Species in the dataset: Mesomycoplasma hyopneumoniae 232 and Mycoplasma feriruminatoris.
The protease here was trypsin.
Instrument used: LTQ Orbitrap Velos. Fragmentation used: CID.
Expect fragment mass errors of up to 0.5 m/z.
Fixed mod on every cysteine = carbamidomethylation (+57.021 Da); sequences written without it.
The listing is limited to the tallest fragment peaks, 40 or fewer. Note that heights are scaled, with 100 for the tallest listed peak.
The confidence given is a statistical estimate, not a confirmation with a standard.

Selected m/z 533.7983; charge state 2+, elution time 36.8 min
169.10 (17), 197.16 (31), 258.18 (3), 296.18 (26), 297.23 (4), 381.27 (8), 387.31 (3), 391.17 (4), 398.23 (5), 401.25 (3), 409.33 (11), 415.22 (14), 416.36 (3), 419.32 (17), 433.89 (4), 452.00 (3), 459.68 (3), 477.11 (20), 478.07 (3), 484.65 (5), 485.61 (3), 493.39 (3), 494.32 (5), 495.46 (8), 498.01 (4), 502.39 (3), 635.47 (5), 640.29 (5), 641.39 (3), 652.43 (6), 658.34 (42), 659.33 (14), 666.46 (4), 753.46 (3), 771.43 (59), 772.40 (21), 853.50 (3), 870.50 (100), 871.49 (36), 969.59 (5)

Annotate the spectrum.
415.22: y4, 658.34: y6 +EN, 771.43: y7 +L, 870.50: y8 +V, 969.59: y9 +V, 197.16: b2 +PV, 296.18: b3 +V, 409.33: b4 +L, 652.43: b6 +EN, 398.23: y4-17, 640.29: y6-18, 753.46: y7-18, 853.50: y8-17, 391.17: b4-18, 635.47: b6-17, 169.10: a2, 381.27: a4, 416.36: y4 M+1, 659.33: y6 M+1, 772.40: y7 M+1, 871.49: y8 M+1

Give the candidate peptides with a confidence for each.
PVVLENPNGK [high, 99%]